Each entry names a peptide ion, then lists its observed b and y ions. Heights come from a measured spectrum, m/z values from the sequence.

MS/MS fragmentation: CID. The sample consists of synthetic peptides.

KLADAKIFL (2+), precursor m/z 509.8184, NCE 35
242.186|12 "b2"
250.147|1 "b5²⁺"
260.678|1 "y4²⁺"
279.170|57 "y2"
296.197|3 "y5²⁺"
313.223|9 "b3"
314.195|1 "b6²⁺"
353.710|7 "y6²⁺"
370.737|6 "b7²⁺"
389.229|5 "y7²⁺"
392.254|5 "y3"
428.250|39 "b4"
444.271|100 "b8²⁺"
499.287|27 "b5"
520.349|5 "y4"
591.386|43 "y5"
627.382|33 "b6"
706.413|17 "y6"
740.466|56 "b7"
777.451|76 "y7"
887.535|8 "b8"
890.535|66 "y8"

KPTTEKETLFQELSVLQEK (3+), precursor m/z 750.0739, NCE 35
214.629|1 "b4²⁺"
226.155|8 "b2"
259.153|4 "y4²⁺"
276.155|15 "y2"
279.150|3 "b5²⁺"
308.687|4 "y5²⁺"
327.203|2 "b3"
343.198|3 "b6²⁺"
352.203|2 "y6²⁺"
404.214|11 "y3"
428.250|6 "b4"
458.243|3 "b8²⁺"
473.266|4 "y8²⁺"
514.785|14 "b9²⁺"
517.298|41 "y4"
537.295|11 "y9²⁺"
557.293|18 "b5"
588.319|18 "b10²⁺"
616.366|30 "y5"
652.348|24 "b11²⁺"
667.372|19 "y11²⁺"
685.388|41 "b6"
703.398|100 "y6"
717.896|37 "y12²⁺"
773.412|54 "b13²⁺"
782.417|4 "y13²⁺"
814.430|14 "b7"
816.483|67 "y7"
816.928|67 "b14²⁺"
866.462|34 "b15²⁺"
910.986|15 "y15²⁺"
915.478|11 "b8"
923.004|29 "b16²⁺"
945.525|87 "y8"
987.033|34 "b17²⁺"
1012.033|34 "y17²⁺"
1028.562|15 "b9"
1073.584|42 "y9"
1175.631|14 "b10"
1220.652|22 "y10"
1333.736|3 "y11"
1432.732|1 "b12"
1434.784|3 "y12"
1731.916|1 "b15"

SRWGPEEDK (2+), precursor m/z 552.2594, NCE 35
244.124|14 "b4²⁺"
244.140|14 "b2"
262.140|38 "y2"
292.651|1 "b5²⁺"
357.172|1 "b6²⁺"
391.182|10 "y3"
421.693|2 "b7²⁺"
430.220|6 "b3"
479.207|3 "b8²⁺"
487.241|13 "b4"
508.743|4 "y8²⁺"
520.225|27 "y4"
584.294|2 "b5"
617.278|8 "y5"
674.299|10 "y6"
713.337|45 "b6"
842.379|100 "b7"
860.378|23 "y7"
957.406|63 "b8"

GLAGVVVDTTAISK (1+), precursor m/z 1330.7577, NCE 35
398.240|6 "b5"
418.266|5 "y4"
497.308|28 "b6"
519.314|19 "y5"
596.377|21 "b7"
620.361|100 "y6"
711.404|24 "b8"
735.388|64 "y7"
812.451|21 "b9"
834.457|64 "y8"
913.499|24 "b10"
933.525|48 "y9"
984.536|60 "b11"
1032.594|13 "y10"
1089.615|39 "y11"
1097.620|58 "b12"
1160.652|44 "y12"
1184.652|23 "b13"
1273.736|4 "y13"

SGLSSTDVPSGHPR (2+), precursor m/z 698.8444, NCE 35
258.145|1 "b3"
272.172|9 "y2"
345.177|2 "b4"
375.206|1 "y7²⁺"
409.231|2 "y3"
432.209|1 "b5"
466.252|3 "y4"
483.244|1 "y9²⁺"
526.760|2 "y10²⁺"
533.257|1 "b6"
553.284|3 "y5"
563.262|1 "b12²⁺"
570.276|10 "y11²⁺"
626.818|4 "y12²⁺"
648.284|11 "b7"
650.337|100 "y6"
655.328|1 "y13²⁺"
747.352|12 "b8"
749.405|26 "y7"
844.405|1 "b9"
864.432|14 "y8"
931.437|1 "b10"
965.480|11 "y9"
988.458|1 "b11"
1052.512|8 "y10"
1125.517|11 "b12"
1139.544|4 "y11"
1222.570|1 "b13"
1252.628|1 "y12"

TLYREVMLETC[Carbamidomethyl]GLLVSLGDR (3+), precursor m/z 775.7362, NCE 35
230.629|1 "y4²⁺"
274.145|1 "y5²⁺"
290.146|7 "y2"
332.177|1 "b5²⁺"
347.167|30 "y3"
378.202|1 "b3"
380.222|1 "y7²⁺"
447.231|2 "b7²⁺"
460.251|32 "y4"
465.274|2 "y9²⁺"
503.773|2 "b8²⁺"
534.303|3 "b4"
545.290|5 "y10²⁺"
547.283|100 "y5"
568.294|4 "b9²⁺"
595.814|5 "y11²⁺"
618.818|4 "b10²⁺"
646.352|59 "y6"
660.335|5 "y12²⁺"
663.346|8 "b5"
698.834|5 "b11²⁺"
716.877|4 "y13²⁺"
727.344|8 "b12²⁺"
759.436|40 "y7"
762.414|10 "b6"
782.397|1 "y14²⁺"
783.886|7 "b13²⁺"
831.931|17 "y15²⁺"
840.428|68 "b14²⁺"
872.520|6 "y8"
889.963|92 "b15²⁺"
893.455|8 "b7"
896.453|3 "y16²⁺"
929.541|14 "y9"
933.479|44 "b16²⁺"
974.503|2 "y17²⁺"
990.021|7 "b17²⁺"
1006.539|12 "b8"
1056.035|4 "y18²⁺"
1076.045|12 "b19²⁺"
1089.572|5 "y10"
1112.577|1 "y19²⁺"
1135.582|8 "b9"
1190.620|4 "y11"
1236.629|2 "b10"
1319.662|2 "y12"
1396.660|1 "b11"
1432.746|1 "y13"
1453.681|1 "b12"
1566.766|1 "b13"
1679.849|1 "b14"
1979.034|1 "b17"

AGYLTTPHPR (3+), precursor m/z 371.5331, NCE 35
129.066|9 "b2"
175.119|14 "y1"
205.119|3 "y3²⁺"
253.645|8 "y4²⁺"
272.172|6 "y2"
292.129|19 "b3"
304.169|12 "y5²⁺"
354.693|37 "y6²⁺"
405.213|39 "b4"
409.231|1 "y3"
411.235|100 "y7²⁺"
492.767|80 "y8²⁺"
506.261|12 "b5"
506.283|12 "y4"
521.277|67 "y9²⁺"
607.309|3 "b6"
607.331|3 "y5"
704.361|1 "b7"
708.379|3 "y6"

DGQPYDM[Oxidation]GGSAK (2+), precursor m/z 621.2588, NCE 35
173.056|1 "b2"
218.150|1 "y2"
301.114|16 "b3"
305.182|1 "y3"
341.147|1 "y7²⁺"
362.203|1 "y4"
398.167|1 "b4"
419.225|3 "y5"
422.679|1 "y8²⁺"
471.205|44 "y9²⁺"
535.235|5 "y10²⁺"
561.230|3 "b5"
563.745|2 "y11²⁺"
566.260|5 "y6"
676.257|2 "b6"
681.287|7 "y7"
823.293|1 "b7"
844.351|4 "y8"
880.314|1 "b8"
937.336|1 "b9"
941.403|100 "y9"
1024.368|1 "b10"
1069.462|1 "y10"
1095.405|1 "b11"

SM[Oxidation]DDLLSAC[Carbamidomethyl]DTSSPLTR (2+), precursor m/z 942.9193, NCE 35
276.167|1 "y2"
350.102|2 "b3"
389.251|1 "y3"
465.129|6 "b4"
486.303|31 "y4"
554.259|1 "y10²⁺"
573.336|17 "y5"
578.213|7 "b5"
654.317|1 "y12²⁺"
660.367|14 "y6"
691.297|20 "b6"
710.859|1 "y13²⁺"
761.415|16 "y7"
768.372|1 "y14²⁺"
778.329|9 "b7"
825.886|1 "y15²⁺"
849.366|10 "b8"
876.442|16 "y8"
899.403|2 "y16²⁺"
1009.396|4 "b9"
1036.473|43 "y9"
1107.510|37 "y10"
1124.423|8 "b10"
1194.542|100 "y11"
1225.471|6 "b11"
1307.626|29 "y12"
1312.503|6 "b12"
1399.535|11 "b13"
1420.710|6 "y13"
1496.588|1 "b14"
1535.737|2 "y14"
1609.672|2 "b15"
1650.764|3 "y15"
1710.720|2 "b16"

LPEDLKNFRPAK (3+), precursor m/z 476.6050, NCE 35
147.113|1 "y1"
158.105|1 "y3²⁺"
211.144|3 "b2"
218.150|1 "y2"
309.690|1 "y5²⁺"
315.203|1 "y3"
340.187|1 "b3"
348.700|1 "b6²⁺"
366.711|4 "y6²⁺"
405.721|1 "b7²⁺"
430.759|2 "y7²⁺"
455.214|8 "b4"
479.256|1 "b8²⁺"
487.301|10 "y8²⁺"
544.814|10 "y9²⁺"
557.306|1 "b9²⁺"
568.298|1 "b5"
609.336|20 "y10²⁺"
618.372|1 "y5"
641.351|7 "b11²⁺"
657.862|100 "y11²⁺"
696.393|1 "b6"
732.415|4 "y6"
860.510|1 "y7"
957.504|1 "b8"
973.594|1 "y8"
1088.621|1 "y9"
1113.605|1 "b9"

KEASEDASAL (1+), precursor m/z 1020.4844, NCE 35
329.182|4 "b3"
361.208|1 "y4"
416.214|5 "b4"
545.257|11 "b5"
605.278|1 "y6"
660.284|54 "b6"
692.310|2 "y7"
731.321|34 "b7"
763.347|4 "y8"
818.353|51 "b8"
889.390|100 "b9"
892.389|3 "y9"